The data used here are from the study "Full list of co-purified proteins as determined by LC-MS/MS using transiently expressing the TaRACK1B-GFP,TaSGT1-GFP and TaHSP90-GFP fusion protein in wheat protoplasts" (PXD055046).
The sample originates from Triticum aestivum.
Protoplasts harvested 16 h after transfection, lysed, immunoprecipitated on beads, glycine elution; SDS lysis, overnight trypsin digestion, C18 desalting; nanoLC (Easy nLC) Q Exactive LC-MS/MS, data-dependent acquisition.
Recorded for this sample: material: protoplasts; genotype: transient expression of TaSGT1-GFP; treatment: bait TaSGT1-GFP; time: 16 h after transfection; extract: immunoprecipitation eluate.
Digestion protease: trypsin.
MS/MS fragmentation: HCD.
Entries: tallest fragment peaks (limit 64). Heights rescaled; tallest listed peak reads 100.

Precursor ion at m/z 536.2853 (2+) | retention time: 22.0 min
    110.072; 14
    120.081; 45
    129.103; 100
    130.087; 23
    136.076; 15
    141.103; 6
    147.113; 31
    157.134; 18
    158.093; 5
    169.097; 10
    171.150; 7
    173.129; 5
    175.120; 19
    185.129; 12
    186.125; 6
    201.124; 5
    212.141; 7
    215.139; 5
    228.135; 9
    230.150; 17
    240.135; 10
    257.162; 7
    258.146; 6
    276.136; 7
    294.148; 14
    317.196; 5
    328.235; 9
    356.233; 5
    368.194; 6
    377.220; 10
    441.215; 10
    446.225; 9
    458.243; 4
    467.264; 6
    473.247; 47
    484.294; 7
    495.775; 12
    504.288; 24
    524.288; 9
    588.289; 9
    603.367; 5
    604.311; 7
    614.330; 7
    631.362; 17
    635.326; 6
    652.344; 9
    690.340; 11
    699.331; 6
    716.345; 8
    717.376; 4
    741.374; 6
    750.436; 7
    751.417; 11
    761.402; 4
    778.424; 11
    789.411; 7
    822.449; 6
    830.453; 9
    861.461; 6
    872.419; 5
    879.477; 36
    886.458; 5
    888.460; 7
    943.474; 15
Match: KGAVQFFM(ox)K
Posterior probability: 99%
PTMs: oxidation on M8
Precursor error: -2.1 ppm
Fragment assignments:
m/z 120.081: immonium F
m/z 129.103: y1-H2O+
m/z 130.087: y1-NH3+
m/z 147.113: y1+
m/z 169.097: b2-NH3+
m/z 186.125: b2+
m/z 228.135: int. GAV
m/z 230.150: y2-CH4SO+
m/z 240.135: b3-NH3+
m/z 257.162: b3+
m/z 294.148: y2+
m/z 328.235: a4+
m/z 356.233: b4+
m/z 377.220: y3-CH4SO+
m/z 441.215: y3+
m/z 467.264: b5-NH3+
m/z 484.294: b5+
m/z 504.288: prec-CH4SO++
m/z 524.288: y4-CH4SO+
m/z 588.289: y4+
m/z 603.367: a6+
m/z 614.330: b6-NH3+
m/z 631.362: b6+
m/z 699.331: y5-NH3+
m/z 716.345: y5+
m/z 750.436: a7+
m/z 751.417: y6-CH4SO+
m/z 761.402: b7-NH3+
m/z 778.424: b7+
m/z 861.461: b8-CH4SO+
m/z 879.477: y8-CH4SO+
m/z 886.458: y7+
m/z 943.474: y8+